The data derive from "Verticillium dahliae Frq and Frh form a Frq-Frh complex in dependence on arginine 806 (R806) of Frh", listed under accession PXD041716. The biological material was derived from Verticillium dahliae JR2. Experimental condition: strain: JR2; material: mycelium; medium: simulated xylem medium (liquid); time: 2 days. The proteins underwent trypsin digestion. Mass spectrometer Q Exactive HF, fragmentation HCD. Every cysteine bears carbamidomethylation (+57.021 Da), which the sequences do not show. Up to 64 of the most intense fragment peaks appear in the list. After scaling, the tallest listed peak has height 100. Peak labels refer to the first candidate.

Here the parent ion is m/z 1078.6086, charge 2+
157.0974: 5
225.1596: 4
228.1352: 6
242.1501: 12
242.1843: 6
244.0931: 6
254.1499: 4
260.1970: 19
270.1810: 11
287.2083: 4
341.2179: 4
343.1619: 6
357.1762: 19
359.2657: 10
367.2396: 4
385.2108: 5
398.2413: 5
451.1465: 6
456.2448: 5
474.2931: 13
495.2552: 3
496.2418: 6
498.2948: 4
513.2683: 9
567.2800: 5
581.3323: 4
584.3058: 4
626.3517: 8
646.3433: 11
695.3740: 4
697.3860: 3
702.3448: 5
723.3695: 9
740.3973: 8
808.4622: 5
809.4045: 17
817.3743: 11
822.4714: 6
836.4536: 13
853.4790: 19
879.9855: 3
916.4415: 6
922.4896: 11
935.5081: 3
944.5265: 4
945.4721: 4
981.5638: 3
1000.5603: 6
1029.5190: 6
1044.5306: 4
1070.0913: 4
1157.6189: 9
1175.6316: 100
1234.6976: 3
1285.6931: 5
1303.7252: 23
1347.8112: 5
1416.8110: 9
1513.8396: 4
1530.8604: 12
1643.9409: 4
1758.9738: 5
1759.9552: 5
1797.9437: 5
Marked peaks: 260.1970 y2, 359.2657 y3, 474.2931 y4, 646.3433 y6, 809.4045 y7, 922.4896 y8, 1175.6316 y11, 1303.7252 y12, 1416.8110 y13, 1530.8604 y14, 1643.9409 y15, 822.4714 y15 2+, 1758.9738 y16, 879.9855 y16 2+, 1000.5603 y18 2+, 157.0974 b2, 270.1810 b3, 398.2413 b4, 513.2683 b5, 626.3517 b6, 740.3973 b7, 853.4790 b8, 981.5638 b9, 1347.8112 b13, 1797.9437 b17, 1157.6189 y11-H2O, 1513.8396 y14-NH3, 935.5081 y17-NH3 2+, 495.2552 b5-H2O, 496.2418 b5-NH3, 723.3695 b7-NH3, 836.4536 b8-NH3, 242.1843 a3, 1070.0913 prec-NH3 2+, 228.1352 internal-LN, 242.1501 internal-LQ, 244.0931 internal-QD, 254.1499 internal-PGV, 341.2179 internal-VLQ, 343.1619 internal-DLN, 357.1762 internal-LQD, 451.1465 internal-YGDD, 456.2448 internal-VLQD
Sequences that fit: {"GVLQDLNLKPGVIYGDDVLK": "confident, 99%"}
Mods: none | Theoretical neutral mass: 2155.1889 Da | Share of listed intensity explained: 82% | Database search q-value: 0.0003 | Protein's organism: Verticillium dahliae | Observed mass: 2155.203 Da | Order not shown by the fragments: G1-V2, P10-V12, G15-D16, L19-K20